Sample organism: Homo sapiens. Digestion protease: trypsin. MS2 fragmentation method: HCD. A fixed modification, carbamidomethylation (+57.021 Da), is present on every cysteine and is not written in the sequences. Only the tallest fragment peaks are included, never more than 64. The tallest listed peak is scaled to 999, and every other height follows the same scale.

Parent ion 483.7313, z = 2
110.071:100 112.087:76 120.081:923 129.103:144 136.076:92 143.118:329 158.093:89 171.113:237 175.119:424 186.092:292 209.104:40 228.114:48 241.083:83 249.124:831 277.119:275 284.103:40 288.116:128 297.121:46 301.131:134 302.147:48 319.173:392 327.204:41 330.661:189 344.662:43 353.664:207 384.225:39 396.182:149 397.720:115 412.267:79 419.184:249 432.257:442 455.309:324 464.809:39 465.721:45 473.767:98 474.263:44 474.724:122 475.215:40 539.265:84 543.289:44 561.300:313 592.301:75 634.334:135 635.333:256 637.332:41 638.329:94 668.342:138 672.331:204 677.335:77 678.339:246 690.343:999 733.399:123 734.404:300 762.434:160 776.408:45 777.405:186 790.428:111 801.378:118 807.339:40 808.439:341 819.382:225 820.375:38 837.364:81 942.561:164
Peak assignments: y1 +R 175.12, y3 +GS 319.17, y4 +L 432.26, y5 +E 561.30, y6 +E 690.34, y7 +E 819.38, b2 +FE 277.12, y1-NH3 158.09, y3-NH3 302.15, y5-H2O 543.29, y6-H2O 672.33, y7-H2O 801.38, a2 249.12, parent-H2O²⁺ 474.72, parent-NH3²⁺ 475.22, int. LG-CO 143.12, int. LG 171.11, R-NH3 immonium 112.09, F immonium 120.08
First choice: FEEELGSR
Certainty: 99%
Protein: Ribonuclease 3 (DROSHA, Q9NRR4)
Position in protein: 448-455
Organism: Homo sapiens
Precursor neutral mass: 965.448 Da